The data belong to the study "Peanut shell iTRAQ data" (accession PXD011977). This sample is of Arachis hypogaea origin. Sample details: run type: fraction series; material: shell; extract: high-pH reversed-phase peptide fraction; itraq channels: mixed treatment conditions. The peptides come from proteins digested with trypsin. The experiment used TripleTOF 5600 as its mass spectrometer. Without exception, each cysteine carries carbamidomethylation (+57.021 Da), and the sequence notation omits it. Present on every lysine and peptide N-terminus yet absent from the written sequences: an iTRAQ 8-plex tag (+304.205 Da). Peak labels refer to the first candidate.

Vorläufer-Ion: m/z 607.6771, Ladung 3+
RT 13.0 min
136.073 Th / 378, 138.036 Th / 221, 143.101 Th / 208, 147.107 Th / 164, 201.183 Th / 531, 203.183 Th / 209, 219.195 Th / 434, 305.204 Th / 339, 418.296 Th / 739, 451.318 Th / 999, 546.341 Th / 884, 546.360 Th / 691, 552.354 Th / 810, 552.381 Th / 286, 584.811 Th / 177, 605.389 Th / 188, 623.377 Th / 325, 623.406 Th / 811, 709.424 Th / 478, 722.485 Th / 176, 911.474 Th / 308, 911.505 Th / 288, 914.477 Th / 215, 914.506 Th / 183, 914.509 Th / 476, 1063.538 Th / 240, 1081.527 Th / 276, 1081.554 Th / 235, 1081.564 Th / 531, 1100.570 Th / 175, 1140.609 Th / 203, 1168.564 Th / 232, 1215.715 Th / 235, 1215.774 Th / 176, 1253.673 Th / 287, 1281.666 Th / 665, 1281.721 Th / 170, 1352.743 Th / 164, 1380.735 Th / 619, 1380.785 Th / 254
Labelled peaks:
451.318 y1 +K
623.406 y3 +AT
722.485 y4 +V
418.296 b1 +L
546.360 b2 +Q
709.424 b3 +Y
911.474 b5 +SD
605.389 y3-H2O
1081.554 b7-H2O
136.073 Y immonium
Peptide matches:
1) LQYSDTSVATK, probability 99%
Modified residues: only the fixed ones
Formula: C66[13C]14H133N19[15N]2O26
Monoisotopic mass: 1820.0141 Da
Intensity explained: 33%
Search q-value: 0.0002
Observed mass: 1820.009 Da
Order taken from the database: S4-D5, T6-S7, A9-T10